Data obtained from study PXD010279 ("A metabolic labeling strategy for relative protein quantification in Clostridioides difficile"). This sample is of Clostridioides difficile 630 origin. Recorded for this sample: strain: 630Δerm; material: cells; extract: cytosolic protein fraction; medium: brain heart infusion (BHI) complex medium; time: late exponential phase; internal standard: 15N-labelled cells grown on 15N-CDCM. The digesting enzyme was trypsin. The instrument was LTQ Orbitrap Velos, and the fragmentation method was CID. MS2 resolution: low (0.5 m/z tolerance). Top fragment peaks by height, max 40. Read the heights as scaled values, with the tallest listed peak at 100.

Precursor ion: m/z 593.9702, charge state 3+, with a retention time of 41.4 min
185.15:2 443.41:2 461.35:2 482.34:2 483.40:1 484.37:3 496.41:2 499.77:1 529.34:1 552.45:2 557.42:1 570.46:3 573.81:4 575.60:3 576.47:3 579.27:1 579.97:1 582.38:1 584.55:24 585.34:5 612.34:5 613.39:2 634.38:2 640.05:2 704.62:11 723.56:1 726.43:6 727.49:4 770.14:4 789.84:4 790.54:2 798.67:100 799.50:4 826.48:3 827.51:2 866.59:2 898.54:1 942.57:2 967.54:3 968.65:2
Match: ALGMEKPSNENISYVK (prob. 99%)
Elemental formula: C77H126N20O26S; Calculated monoisotopic mass: 1778.8873 Da; Precursor error: +0.8 ppm; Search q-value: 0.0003; Protein match: ABC-type transport system, sugar-family extracellular solute-binding protein (CD630_08730, Q18A65); Species: Clostridioides difficile; Neutral mass: 1778.889 Da
Annotation: 798.67 = y14^2+ | 704.62 = y12^2+ | 612.34 = b6-18 | 770.14 = y13^2+ | 570.46 = y15^3+ | 640.05 = y11^2+ | 185.15 = b2 | 613.39 = b6-18 isotope